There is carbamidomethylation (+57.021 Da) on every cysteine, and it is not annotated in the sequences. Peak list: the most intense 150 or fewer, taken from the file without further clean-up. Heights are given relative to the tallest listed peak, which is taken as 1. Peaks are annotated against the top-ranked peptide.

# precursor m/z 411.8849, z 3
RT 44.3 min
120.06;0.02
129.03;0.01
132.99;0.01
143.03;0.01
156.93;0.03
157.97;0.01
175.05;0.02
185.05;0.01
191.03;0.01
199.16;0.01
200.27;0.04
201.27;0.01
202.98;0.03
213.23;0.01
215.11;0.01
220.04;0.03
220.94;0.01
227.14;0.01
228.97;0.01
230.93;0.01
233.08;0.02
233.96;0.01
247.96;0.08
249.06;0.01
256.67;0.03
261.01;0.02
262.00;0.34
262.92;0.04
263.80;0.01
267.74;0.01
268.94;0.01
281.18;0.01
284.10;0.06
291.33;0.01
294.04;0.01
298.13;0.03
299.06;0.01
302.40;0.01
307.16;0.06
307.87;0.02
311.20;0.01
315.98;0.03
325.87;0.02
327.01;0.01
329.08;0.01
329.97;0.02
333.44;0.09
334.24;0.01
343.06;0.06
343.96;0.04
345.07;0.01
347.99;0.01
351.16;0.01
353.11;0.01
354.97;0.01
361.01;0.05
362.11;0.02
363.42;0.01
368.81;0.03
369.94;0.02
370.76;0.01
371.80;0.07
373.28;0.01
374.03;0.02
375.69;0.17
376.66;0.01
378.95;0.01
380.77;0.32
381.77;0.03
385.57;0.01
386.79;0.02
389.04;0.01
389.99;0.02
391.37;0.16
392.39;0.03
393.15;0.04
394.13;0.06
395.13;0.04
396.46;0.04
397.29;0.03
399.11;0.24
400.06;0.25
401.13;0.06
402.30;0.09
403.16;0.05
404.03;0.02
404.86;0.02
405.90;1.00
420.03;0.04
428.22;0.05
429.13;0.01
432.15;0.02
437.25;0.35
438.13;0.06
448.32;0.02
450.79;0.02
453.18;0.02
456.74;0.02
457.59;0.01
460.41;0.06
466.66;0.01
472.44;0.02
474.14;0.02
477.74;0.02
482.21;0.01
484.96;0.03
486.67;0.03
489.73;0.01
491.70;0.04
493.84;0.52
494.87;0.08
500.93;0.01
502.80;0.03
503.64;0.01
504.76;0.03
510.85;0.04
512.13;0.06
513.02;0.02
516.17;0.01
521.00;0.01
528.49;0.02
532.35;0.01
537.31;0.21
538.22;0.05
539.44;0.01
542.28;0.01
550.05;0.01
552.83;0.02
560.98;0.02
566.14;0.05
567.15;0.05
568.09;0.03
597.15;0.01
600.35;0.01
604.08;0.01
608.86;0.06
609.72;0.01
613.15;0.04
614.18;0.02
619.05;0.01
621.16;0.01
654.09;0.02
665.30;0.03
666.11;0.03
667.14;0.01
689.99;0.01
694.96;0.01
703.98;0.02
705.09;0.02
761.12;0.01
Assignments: 175.05 -> y1 +R, 262.00 -> y2 +S, 399.11 -> y3 +H, 512.13 -> y4 +L, 613.15 -> y5 +T, 380.77 -> y6^2+ +F, 437.25 -> y7^2+ +L, 493.84 -> y8^2+ +I, 537.31 -> y9^2+ +S, 247.96 -> b2 +CS, 361.01 -> b3 +I, 405.90 -> p-H2O^3+, 362.11 -> b3 isotope, 513.02 -> y4 isotope, 614.18 -> y5 isotope
Peptide: CSILFTLHSR (almost certain)
Mods: only the fixed ones
Monoisotopic mass: 1232.6336 Da
Mass error: -0.6 ppm
Share of listed intensity explained: 47%
Backbone bonds with an ion: 9 of 9
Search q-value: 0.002

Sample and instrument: Digested with trypsin. Fragmentation mode: CID. Low-resolution MS/MS; allow 0.5 m/z on fragment masses.